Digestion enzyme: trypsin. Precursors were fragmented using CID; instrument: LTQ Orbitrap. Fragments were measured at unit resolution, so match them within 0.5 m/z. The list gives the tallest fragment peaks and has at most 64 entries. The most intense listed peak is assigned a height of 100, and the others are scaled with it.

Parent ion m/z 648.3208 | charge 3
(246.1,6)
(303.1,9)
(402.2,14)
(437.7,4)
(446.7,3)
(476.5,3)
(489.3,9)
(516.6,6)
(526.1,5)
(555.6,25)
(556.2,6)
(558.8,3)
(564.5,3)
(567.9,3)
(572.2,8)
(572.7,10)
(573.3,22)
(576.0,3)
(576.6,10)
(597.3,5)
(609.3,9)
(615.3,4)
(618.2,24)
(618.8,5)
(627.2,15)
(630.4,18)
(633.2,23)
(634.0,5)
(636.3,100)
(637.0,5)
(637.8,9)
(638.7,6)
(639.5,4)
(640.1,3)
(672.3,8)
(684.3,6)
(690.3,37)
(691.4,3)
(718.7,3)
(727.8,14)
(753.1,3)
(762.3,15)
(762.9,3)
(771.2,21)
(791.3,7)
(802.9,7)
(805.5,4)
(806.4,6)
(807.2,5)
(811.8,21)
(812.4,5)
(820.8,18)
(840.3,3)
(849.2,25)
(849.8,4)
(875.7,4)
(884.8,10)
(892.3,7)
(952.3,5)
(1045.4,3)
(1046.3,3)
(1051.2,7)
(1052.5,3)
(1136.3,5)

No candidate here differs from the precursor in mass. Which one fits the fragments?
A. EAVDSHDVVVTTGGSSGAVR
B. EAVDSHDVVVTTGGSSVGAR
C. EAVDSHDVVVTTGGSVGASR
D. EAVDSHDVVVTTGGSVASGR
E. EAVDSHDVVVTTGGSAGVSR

The peptide is EAVDSHDVVVTTGGSSVGAR (B). Series b and y, matched ions: 18 for A, 22 for B, 17 for C, 17 for D and 17 for E.

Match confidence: 99%
What each peak is: 246.1 y2 | 303.1 y3 | 402.2 y4 | 446.7 y10++ | 489.3 y5 | 576.6 b11++ or y6 | 615.3 y7-H2O | 618.2 b12-H2O++ | 627.2 b12++ | 633.2 y7 | 634.0 y7 13C | 672.3 y8-H2O | 684.3 b14++ | 690.3 y8 | 691.4 y8 13C | 727.8 b15++ | 762.3 b16-H2O++ | 771.2 b16++ | 791.3 y9 | 811.8 b17-H2O++ | 820.8 b17++ | 849.2 b18++ | 884.8 b19++ | 892.3 y10 | 952.3 b9